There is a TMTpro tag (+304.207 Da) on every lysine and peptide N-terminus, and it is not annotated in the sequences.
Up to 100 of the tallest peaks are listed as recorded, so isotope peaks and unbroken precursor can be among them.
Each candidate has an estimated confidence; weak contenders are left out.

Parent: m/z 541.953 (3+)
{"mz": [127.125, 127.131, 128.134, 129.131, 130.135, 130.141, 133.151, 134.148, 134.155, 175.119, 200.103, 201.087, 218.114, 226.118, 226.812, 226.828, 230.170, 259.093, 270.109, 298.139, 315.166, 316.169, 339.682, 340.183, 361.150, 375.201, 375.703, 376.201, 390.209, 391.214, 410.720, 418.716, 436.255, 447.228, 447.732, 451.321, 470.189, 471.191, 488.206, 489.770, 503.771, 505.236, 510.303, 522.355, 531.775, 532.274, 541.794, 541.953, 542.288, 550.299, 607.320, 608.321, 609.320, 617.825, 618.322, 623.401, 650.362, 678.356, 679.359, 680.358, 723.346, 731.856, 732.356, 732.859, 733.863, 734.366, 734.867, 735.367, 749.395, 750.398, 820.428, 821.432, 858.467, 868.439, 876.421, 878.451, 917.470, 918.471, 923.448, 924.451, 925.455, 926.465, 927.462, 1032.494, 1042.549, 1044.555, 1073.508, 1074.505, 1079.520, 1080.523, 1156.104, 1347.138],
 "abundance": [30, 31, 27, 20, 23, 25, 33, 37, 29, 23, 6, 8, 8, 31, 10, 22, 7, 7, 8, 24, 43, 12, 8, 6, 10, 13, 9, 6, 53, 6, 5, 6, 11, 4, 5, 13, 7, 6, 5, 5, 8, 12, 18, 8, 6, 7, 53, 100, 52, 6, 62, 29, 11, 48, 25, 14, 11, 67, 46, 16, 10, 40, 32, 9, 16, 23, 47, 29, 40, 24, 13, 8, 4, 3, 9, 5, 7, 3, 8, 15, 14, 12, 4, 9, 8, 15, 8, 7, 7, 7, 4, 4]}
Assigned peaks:
- y1, 175.119
- y3, 390.209
- y4, 505.236
- y8, 917.470
- y9, 1032.494
- b1, 436.255
- b4++, 418.716
- b5++, 447.228
- b6++, 503.771
- b8++, 617.825
- y4-NH3, 488.206
- b5-NH3, 876.421
- prec+++, 541.953
- reporter ion, 127.125
- reporter ion, 127.131
- reporter ion, 128.134
- reporter ion, 129.131
- reporter ion, 130.135
- reporter ion, 130.141
- reporter ion, 133.151
- reporter ion, 134.148
- reporter ion, 134.155
- y3 isotope, 391.214
- b5++ isotope, 447.732
- prec+++ isotope, 542.288
- b8++ isotope, 618.322
- y8 isotope, 918.471
Peptide call: MRDEGLIDSQR, 99%
Share of listed intensity explained: 38%
Precursor neutral mass: 1622.837 Da
Probably mixed in: MGGGAAAGTEEAPQA, 3+, precursor 541.27. Ions: y2 218.114, y3 315.166, b3 550.299, b4 607.320, b5 678.356, b6 749.395, b7 820.428

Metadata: enzyme=trypsin. The mass spectrometer used for acquisition was Orbitrap Fusion Lumos.